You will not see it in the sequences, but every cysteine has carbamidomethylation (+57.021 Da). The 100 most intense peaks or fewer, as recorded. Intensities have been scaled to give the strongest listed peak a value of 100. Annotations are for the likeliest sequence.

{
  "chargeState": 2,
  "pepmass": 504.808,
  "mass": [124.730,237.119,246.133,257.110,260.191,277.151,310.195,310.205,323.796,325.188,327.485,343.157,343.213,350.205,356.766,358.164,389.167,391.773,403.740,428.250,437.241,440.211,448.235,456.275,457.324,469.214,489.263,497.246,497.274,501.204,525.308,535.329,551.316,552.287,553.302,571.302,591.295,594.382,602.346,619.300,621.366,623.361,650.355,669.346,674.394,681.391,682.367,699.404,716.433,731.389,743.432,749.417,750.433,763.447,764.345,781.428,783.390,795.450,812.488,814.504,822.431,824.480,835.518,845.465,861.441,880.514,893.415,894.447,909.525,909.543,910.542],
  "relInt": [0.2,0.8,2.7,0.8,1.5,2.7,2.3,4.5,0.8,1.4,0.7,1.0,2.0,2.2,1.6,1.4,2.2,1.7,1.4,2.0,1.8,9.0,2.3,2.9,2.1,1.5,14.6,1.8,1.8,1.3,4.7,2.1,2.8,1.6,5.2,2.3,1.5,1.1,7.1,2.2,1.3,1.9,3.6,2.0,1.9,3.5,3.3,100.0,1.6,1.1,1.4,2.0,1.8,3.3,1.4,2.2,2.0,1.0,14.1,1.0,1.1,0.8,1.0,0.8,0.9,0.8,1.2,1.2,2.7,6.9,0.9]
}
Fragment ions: 489.263 y4+, 602.346 y5+ +I, 699.404 y6+ +P, 350.205 y6++, 812.488 y7+ +L, 909.543 y8+ +P, 749.417 b7+, 681.391 y6-H2O+, 682.367 y6-NH3+, 795.450 y7-NH3+, 845.465 b8-NH3+, 325.188 internal PIN, 440.211 internal PIND, 553.302 internal PINDL, 650.355 internal PLPIND, 910.542 y8+ isotope
Match: VPLPINDLK
Chance of being right: 99%
Modified residues: none
Share of listed intensity explained: 64%
Cleavages seen: 6 of 8
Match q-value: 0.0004
From protein: Epsilon-sarcoglycan (SGCE, O43556)
Measured neutral mass: 1007.601 Da
Order not shown by the fragments: N6-D7, L8-K9

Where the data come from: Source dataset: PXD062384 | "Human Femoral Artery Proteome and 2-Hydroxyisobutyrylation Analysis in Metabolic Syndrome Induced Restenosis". The material is from Homo sapiens. The proteins had been digested by trypsin. These spectra were measured on timsTOF Pro. Fragments with a clear isotope pattern were recalculated as singly charged ions.